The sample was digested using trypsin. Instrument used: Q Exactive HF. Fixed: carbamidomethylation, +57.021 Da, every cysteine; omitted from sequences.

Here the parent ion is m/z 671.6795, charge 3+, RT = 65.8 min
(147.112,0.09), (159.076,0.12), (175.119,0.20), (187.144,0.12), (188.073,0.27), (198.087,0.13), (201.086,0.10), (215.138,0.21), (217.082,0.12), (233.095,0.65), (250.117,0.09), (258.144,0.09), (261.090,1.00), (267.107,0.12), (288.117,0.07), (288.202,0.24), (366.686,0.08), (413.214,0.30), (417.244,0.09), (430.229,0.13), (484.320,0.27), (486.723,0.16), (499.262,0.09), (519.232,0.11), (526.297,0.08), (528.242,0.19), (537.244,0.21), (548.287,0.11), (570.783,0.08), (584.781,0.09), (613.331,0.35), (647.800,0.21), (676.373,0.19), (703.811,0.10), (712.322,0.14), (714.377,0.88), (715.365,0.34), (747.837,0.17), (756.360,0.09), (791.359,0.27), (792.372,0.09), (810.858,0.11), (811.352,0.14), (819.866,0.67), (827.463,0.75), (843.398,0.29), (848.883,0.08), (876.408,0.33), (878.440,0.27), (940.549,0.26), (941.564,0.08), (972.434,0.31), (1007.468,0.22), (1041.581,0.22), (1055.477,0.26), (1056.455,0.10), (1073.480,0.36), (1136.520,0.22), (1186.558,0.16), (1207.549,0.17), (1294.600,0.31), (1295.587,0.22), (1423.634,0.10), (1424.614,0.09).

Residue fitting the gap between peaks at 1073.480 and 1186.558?
They sit 113.078 apart, and that matches leucine or isoleucine (L/I) (residue mass 113.084).

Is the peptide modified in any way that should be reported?
No, there is none to report.

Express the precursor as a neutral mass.
The value is 2012.017 Da, the product of (m/z − 1.00728) and 3.

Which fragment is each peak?
147.112  y1
217.082  b2
258.144  y2-H2O
413.214  y3
486.723  b9²⁺
526.297  y4
528.242  b10-H2O²⁺
537.244  b10²⁺
584.781  b11-H2O²⁺
613.331  y5
714.377  y6
827.463  y7
843.398  b8
940.549  y8
972.434  b9
1041.581  y9
1055.477  b10-H2O
1056.455  b10-NH3
1073.480  b10
1186.558  b11

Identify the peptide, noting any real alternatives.
TDLRGGDQETLLTSIHEK, secure, 99%
Probably mixed in: MEIGSAESAEESDKMEIR [z=3] - y1 175.119, b2 261.090, y2 288.202, y3 417.244, y4 548.287, y7 878.440, y9 1136.520, y11 1294.600, y12 1423.634